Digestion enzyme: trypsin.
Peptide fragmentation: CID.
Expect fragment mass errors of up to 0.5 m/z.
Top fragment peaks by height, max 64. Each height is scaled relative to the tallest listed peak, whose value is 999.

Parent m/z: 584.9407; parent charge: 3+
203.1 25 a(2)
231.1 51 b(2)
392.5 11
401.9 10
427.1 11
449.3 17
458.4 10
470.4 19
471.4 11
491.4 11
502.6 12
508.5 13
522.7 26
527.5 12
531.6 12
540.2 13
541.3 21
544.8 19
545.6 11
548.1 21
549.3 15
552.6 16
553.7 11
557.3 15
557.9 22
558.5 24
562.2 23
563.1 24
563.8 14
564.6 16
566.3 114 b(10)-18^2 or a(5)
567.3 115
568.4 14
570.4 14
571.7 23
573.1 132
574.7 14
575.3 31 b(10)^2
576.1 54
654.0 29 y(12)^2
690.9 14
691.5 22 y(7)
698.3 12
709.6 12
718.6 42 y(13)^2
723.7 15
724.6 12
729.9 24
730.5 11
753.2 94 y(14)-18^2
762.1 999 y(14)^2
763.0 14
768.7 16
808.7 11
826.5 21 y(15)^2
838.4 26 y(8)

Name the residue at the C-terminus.
The residue is lysine (K).

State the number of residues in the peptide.
Peptide length = 16 residues.

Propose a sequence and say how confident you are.
TESEM(+15.99)AHLFSLSDAAK (99%)

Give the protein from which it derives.
Mitochondrial import receptor subunit TOM70 (CGI_10009693, K1R9P5), residues 551 to 566 (other genes whose proteins hold it: 2).

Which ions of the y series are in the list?
y7, y8, y12, y13, y14 and y15.